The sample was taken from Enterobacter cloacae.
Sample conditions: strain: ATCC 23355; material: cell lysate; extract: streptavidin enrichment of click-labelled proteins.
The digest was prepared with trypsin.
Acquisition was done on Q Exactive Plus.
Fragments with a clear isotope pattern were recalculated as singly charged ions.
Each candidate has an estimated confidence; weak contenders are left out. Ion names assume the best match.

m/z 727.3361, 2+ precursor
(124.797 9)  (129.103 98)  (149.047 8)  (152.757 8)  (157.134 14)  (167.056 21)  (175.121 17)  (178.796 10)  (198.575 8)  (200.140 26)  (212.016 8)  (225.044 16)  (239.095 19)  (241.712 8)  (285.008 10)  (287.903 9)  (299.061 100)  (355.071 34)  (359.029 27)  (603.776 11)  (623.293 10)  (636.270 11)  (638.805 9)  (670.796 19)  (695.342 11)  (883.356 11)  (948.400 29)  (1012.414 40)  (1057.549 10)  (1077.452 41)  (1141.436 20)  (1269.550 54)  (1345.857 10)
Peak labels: 175.121 y1, 623.293 y5, 883.356 y7, 1012.414 y8, 1141.436 y9, 1269.550 y10, 670.796 y11(2+), 1077.452 y9-CH4SO, 157.134 a2, 695.342 prec-CH4SO(2+)
Putative peptide: IAKEEMETEM[Oxidation]AR (prob. 85%) or IAKEEM[Oxidation]ETEMAR (prob. 15%)
Positional isomers that this scan does not fully resolve.
Bonds covered: 7 of 11; Organism: Enterobacter cloacae; Residues whose order the peaks leave open: M6-E7, T8-A11